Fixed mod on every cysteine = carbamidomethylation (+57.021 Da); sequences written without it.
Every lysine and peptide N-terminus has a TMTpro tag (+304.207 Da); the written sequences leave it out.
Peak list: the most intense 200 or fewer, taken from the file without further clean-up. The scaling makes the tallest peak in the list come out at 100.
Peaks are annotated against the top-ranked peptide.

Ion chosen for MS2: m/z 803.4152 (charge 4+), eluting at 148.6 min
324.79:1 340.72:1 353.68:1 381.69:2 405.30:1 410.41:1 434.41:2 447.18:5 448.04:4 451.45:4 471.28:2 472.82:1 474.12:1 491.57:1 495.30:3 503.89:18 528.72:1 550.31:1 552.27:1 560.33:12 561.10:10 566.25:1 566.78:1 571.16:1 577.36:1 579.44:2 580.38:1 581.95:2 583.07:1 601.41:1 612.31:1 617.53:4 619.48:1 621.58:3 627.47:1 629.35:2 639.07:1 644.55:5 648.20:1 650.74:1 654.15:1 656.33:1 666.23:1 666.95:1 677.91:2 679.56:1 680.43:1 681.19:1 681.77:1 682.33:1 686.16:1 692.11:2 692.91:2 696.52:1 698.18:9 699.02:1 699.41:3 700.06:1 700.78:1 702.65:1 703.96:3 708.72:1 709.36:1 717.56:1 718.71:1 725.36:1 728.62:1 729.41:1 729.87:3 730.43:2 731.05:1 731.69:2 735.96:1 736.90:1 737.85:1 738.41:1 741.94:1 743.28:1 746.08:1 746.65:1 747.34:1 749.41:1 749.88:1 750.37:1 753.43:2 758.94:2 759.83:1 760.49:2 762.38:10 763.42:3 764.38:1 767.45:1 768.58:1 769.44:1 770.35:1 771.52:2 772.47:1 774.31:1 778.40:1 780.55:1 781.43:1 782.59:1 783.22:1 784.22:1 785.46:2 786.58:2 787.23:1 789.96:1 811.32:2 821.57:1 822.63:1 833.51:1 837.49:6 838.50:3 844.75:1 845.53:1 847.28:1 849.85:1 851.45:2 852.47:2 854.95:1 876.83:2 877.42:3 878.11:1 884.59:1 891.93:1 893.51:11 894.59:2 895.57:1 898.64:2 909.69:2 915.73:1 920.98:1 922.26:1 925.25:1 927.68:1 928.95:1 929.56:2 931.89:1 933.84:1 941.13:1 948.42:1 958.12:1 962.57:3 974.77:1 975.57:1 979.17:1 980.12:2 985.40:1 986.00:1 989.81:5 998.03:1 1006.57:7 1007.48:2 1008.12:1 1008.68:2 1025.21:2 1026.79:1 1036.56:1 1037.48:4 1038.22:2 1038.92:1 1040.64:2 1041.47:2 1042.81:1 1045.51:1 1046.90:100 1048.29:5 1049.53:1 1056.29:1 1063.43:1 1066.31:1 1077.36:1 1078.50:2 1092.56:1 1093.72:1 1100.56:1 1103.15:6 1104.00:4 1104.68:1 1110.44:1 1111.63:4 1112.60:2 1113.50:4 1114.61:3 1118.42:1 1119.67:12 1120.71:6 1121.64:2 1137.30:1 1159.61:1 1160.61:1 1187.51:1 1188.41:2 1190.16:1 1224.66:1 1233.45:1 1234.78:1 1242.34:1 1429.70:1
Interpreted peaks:
mz,ion
1113.50,y10
677.91,y12(2+)
1046.90,y19(2+)
1103.15,y20(2+)
762.38,b4
1006.57,b6
503.89,b6(2+)
1119.67,b7
1037.48,y19-18(2+)
1040.64,b16-18(2+)
560.33,y5-17 or b7(2+)
893.51,b5 or y8
763.42,b4+i
1007.48,b6+i
1114.61,y10+i
1120.71,b7+i
Top candidate: ETLNMLLPEIMPGLIQGYDNSESSVR
Probability: 0.99
Lower-ranked matches: none close
Monoisotopic mass: 3209.6273 Da
Error: +1.4 ppm
Intensity explained: 43%
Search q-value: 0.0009
Species: Mus musculus
Precursor neutral mass: 3209.632 Da
Stretches of unproven order: E1-N4, M5-L6, P8-L14, I15-Q16, G17-R26

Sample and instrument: Derived from Mus musculus. Experimental condition: material: retina; mixed conditions: nine mouse strains at 4, 12 and 18 months, both sexes, plus pooled carrier channel. Proteins were subjected to digestion with trypsin. Note that the data were acquired on Orbitrap Eclipse with CID fragmentation. The fragment scans are low resolution (about ±0.5 m/z).